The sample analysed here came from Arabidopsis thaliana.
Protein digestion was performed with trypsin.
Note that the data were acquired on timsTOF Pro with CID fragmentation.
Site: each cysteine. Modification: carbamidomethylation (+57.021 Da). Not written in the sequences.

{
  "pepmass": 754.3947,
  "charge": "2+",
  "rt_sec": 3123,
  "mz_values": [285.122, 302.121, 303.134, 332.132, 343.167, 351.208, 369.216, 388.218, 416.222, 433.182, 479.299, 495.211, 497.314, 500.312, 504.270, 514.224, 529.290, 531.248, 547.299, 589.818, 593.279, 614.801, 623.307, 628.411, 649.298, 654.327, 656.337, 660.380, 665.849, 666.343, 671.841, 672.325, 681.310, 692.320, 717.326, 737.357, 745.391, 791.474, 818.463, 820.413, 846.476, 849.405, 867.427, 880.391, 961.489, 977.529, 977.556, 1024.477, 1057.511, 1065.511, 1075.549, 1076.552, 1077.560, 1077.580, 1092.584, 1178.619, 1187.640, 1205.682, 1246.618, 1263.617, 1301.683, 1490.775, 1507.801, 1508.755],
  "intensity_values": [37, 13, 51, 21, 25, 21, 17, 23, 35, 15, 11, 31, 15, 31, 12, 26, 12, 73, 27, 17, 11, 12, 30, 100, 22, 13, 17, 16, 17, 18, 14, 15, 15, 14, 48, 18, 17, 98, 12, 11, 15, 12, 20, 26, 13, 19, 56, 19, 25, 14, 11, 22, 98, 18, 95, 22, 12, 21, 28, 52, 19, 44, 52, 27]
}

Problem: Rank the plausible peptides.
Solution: STNLDWYKGPTLL
Assignment confidence: 99%
Competing matches: n/a

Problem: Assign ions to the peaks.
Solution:
- y6, 628.411
- y7, 791.474
- y9, 1092.584
- b5, 531.248
- y8, 977.556
- precursor, 1507.801
- b11, 1263.617
- b3, 303.134
- b6, 717.326
- b3-H2O, 285.122
- b4, 416.222
- y5, 500.312
- b11-H2O²⁺, 623.307
- b7, 880.391
- b5-NH3, 514.224
- internal NLD, 343.167
- y10, 1205.682
- precursor-H2O²⁺, 745.391
- internal GPTL, 369.216
- b9, 1065.511
- y9-NH3, 1075.549
- internal DWYK, 593.279

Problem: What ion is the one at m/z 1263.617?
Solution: The ion observed at m/z 1263.617 is b11. It represents the first 11 residues (STNLDWYKGPT), charge 1+.

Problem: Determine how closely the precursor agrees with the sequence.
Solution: theoretical_mz=754.3932; error=+2.0 ppm.